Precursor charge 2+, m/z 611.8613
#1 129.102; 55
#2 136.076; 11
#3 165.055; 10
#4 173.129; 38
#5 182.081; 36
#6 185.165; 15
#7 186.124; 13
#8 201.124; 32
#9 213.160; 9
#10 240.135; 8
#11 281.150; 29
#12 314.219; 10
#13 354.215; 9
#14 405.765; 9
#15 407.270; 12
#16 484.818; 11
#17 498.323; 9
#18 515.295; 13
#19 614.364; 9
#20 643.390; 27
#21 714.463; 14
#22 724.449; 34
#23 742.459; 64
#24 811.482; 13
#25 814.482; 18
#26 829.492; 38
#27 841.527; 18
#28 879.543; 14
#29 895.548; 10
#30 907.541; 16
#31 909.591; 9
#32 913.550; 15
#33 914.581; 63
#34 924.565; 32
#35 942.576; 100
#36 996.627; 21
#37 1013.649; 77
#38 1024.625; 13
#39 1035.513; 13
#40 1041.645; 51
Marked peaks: 136.076 immonium Y | 173.129 internal-SL-CO | 182.081 y1 | 185.165 internal-LV-CO | 186.124 b2 | 201.124 internal-SL | 213.160 internal-LV | 281.150 y2 | 314.219 b3 | 515.295 b5 | 643.390 b6 | 714.463 a7 | 724.449 b7-H2O | 742.459 b7 | 811.482 b8-H2O | 829.492 b8 | 914.581 a9 | 924.565 b9-H2O | 942.576 b9 | 1013.649 a10 | 1024.625 b10-NH3 | 1041.645 b10
Proposed peptide: KGKNSKVSLVY
Estimated confidence: 99%
Modifications: none | Chemical formula: C55H95N15O16 | Mass error: -0.1 ppm | Share of listed intensity explained: 74% | Bond coverage: 8 of 10 | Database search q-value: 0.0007 | Neutral mass: 1221.708 Da | Residues the ladder does not order: K1-G2, N4-S5

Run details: Taxon: Caenorhabditis elegans. Meiotic nuclei isolated from young adults; anti-HA immunoprecipitation of SYP-4::HA, SDS-PAGE, in-gel trypsin or chymotrypsin digestion; nanoLC C18 (HSS T3) coupled to Orbitrap Fusion Lumos, positive mode, data-dependent MS/MS; Mascot search with phospho (STY). The sample: strain: syp-4::ha(ie29); gfp::cosa-1(meIs8); genotype: HA-tagged SYP-4, GFP-tagged COSA-1; material: meiotic nuclei from germline; time: young adult (48 hours after L1); medium: peptone-enriched nematode growth medium with E. coli OP50; treatment: bait: anti-HA antibody (SYP-4::HA); extract: anti-HA immunoprecipitation, in-gel digestion. Peptides were produced with chymotrypsin as the protease.